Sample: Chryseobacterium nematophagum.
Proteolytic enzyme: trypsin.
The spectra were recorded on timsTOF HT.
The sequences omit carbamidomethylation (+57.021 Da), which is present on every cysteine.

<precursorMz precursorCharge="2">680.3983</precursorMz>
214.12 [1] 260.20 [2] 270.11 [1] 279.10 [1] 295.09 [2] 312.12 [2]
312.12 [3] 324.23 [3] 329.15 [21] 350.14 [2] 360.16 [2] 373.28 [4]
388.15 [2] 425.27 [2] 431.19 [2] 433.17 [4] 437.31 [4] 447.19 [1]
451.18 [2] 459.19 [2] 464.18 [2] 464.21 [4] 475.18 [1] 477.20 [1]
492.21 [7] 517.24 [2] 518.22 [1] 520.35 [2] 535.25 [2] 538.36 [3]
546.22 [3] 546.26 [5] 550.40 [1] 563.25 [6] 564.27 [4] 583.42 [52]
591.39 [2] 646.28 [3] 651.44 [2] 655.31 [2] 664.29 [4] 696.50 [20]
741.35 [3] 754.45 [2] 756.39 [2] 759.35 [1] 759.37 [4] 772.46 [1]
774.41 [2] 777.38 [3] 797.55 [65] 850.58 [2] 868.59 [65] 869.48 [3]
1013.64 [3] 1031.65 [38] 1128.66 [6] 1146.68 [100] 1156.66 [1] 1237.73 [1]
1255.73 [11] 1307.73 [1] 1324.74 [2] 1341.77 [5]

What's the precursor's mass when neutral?
First m/z − 1.00728, then × 2: 1358.782 Da.

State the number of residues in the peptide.
Peptide length = 12 residues.

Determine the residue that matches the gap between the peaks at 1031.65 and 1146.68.
The spacing comes out at 115.03. That corresponds to aspartate (D), residue mass 115.03.

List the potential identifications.
NVDYATLPIIIK
Confidence: 99%

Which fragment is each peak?
b2 = 214.12, y2 = 260.20, internal DY = 279.10, b3-NH3 = 312.12, internal LPI = 324.23, b3 = 329.15, internal DYA = 350.14, y3 = 373.28, internal TLPI = 425.27, internal LPII = 437.31, internal DYAT = 451.18, a4 = 464.21, b4-NH3 = 475.18, b4 = 492.21, a5 = 535.25, b5-NH3 = 546.22, b5 = 563.25, y5 = 583.42, b6-H2O = 646.28, b6 = 664.29, y6 = 696.50, b7-H2O = 759.37, b7 = 777.38, y7 = 797.55, y8-H2O = 850.58, y8 = 868.59, y9-H2O = 1013.64, y9 = 1031.65, y10-H2O = 1128.66, y10 = 1146.68

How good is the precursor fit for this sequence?
The calculated m/z comes out at 680.3978, for an error of +0.8 ppm.

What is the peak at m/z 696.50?
m/z 696.50 is labelled y6, which refers to the last 6 residues (LPIIIK), charge 1+.

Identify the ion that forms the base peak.
m/z 1146.68: y10, the last 10 residues (DYATLPIIIK), charge 1+.

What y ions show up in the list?
y2, y3, y5, y6, y7, y8, y9 and y10.